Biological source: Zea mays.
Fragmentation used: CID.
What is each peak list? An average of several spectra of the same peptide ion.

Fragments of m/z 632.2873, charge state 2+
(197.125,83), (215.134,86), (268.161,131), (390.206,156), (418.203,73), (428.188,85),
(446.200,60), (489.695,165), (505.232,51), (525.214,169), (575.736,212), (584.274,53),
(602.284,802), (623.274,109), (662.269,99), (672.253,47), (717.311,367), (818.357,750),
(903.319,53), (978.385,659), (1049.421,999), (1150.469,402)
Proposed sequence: ITAC(+57.02)TDPDGWK
Est. probability: 99%
Modifications: carbamidomethylation on C4
Cleavages seen: 8 of 10
Order not fixed by the main ion series: G9-K11
Marked peaks: 1049.421 y_9 | 602.284 y_5 | 818.357 y_7 | 978.385 y_8 | 1150.469 y_10 | 717.311 y_6 | 575.736 y_10^2+ | 525.214 y_9^2+ | 489.695 y_8^2+ | 390.206 y_3 | 268.161 b_3-18 | 623.274 parent-18^2+ | 662.269 b_6 | 215.134 b_2 | 428.188 b_4-18 | 197.125 b_2-18 | 418.203 a_4 | 446.200 b_4 | 584.274 y_5-18 | 505.232 y_4